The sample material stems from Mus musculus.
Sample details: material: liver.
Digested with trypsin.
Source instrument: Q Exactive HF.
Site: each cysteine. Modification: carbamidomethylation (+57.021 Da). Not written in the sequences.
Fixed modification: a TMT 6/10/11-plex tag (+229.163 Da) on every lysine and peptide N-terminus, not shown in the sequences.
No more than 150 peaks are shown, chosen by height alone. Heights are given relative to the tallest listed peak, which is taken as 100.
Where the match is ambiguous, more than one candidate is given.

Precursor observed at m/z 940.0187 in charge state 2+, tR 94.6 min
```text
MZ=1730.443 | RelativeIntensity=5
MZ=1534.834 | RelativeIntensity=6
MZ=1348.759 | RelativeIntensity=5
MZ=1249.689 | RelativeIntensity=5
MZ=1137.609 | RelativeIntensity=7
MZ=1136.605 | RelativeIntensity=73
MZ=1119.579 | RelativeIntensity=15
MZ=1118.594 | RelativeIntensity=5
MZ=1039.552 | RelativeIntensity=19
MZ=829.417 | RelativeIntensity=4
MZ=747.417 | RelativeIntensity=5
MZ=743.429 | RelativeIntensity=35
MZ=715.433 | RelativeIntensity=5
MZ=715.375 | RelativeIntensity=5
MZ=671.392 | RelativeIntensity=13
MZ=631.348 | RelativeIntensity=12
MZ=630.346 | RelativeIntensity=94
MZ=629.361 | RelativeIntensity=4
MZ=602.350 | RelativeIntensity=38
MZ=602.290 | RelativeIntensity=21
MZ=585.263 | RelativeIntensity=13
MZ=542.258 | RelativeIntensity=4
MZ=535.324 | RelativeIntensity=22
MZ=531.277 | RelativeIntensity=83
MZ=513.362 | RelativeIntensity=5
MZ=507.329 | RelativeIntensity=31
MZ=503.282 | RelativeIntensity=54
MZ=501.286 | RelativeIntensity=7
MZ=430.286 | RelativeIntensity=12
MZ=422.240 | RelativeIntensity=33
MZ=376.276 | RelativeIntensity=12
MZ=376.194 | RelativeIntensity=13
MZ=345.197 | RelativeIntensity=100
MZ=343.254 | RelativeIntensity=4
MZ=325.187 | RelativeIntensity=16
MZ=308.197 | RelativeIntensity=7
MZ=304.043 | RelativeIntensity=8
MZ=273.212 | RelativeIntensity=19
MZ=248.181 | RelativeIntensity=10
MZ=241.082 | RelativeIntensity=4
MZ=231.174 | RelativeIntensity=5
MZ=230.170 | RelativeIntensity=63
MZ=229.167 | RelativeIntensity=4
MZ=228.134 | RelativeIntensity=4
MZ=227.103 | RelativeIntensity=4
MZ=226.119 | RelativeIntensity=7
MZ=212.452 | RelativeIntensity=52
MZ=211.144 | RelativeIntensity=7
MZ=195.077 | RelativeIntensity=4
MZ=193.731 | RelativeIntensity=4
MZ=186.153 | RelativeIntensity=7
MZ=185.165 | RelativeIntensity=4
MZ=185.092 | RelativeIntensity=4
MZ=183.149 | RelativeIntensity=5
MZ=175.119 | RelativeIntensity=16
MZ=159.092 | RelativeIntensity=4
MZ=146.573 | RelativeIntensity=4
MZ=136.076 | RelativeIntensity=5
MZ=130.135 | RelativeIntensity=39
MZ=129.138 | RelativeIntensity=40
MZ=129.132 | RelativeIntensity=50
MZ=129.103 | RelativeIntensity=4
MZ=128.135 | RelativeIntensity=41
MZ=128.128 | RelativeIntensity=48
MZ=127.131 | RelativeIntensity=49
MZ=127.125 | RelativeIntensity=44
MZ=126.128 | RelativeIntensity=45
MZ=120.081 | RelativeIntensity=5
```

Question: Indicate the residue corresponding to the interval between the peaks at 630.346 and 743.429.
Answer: The interval measures 113.083 and matches leucine or isoleucine (L/I), residue mass 113.084.

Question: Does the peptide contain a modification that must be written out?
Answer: Modifications to report: none.

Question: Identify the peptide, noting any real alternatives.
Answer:
* DWVIPPINLPENSR, probability 99%

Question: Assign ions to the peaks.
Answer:
345.197,b1
630.346,b3
531.277,b2
1136.605,y10
230.170,tag ion
503.282,a2
129.132,reporter
127.131,reporter
128.128,reporter
126.128,reporter
127.125,reporter
128.135,reporter
129.138,reporter
130.135,reporter
602.350,a3
743.429,b4
422.240,PPIN internal
535.324,PPINL internal
602.290,y5
1039.552,y9
175.119,y1
325.187,PIN internal
1119.579,y10-NH3
585.263,y5-NH3
376.194,y3
631.348,b3 13C
1137.609,y10 13C
308.197,IPP internal
211.144,IP internal
1534.834,y13
183.149,IP-CO internal
1249.689,y11
1348.759,y12
715.433,a4
715.375,y6
1118.594,y10-H2O
231.174,tag ion 13C
829.417,y7
227.103,PE internal
228.134,IN internal
159.092,immonium W

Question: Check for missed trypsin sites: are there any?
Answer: The peptide contains none.